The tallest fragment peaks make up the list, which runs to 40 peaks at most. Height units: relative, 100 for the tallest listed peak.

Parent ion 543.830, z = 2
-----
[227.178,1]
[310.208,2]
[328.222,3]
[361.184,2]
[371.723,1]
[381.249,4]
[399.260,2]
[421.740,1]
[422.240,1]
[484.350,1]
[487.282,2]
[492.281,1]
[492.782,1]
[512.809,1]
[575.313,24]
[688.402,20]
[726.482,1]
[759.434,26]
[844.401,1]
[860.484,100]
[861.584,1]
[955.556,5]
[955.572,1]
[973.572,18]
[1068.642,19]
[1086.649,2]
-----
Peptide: ILTAIK[+86.0368]ADR (confidence 90%)
Formula: C48H87N13O15
Calculated mass: 1085.6445 Da
Share of listed intensity explained: 88%
Bond coverage: 6 of 8
Termini: one end was not made by the enzyme
Order taken from the database: A7-R9
Fragment matches: 860.484 is y7; 759.434 is y6; 575.313 is y4; 688.402 is y5; 973.572 is y8; 955.556 is y8-H2O; 381.249 is b4-H2O; 328.222 is b3; 310.208 is b3-H2O; 361.184 is y3; 487.282 is y8²⁺; 399.260 is b4; 1086.649 is precursor; 227.178 is b2; 422.240 is y7-NH3²⁺; 726.482 is b6; 421.740 is y7-H2O²⁺

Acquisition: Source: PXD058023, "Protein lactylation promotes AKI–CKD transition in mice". The sample under study is from Mus musculus. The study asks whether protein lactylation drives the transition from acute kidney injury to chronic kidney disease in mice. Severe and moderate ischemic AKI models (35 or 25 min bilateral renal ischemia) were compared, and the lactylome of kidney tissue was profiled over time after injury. Proteolytic enzyme: trypsin. Source instrument: timsTOF Pro. Where isotope peaks gave a fragment's charge, it was converted to its singly charged m/z.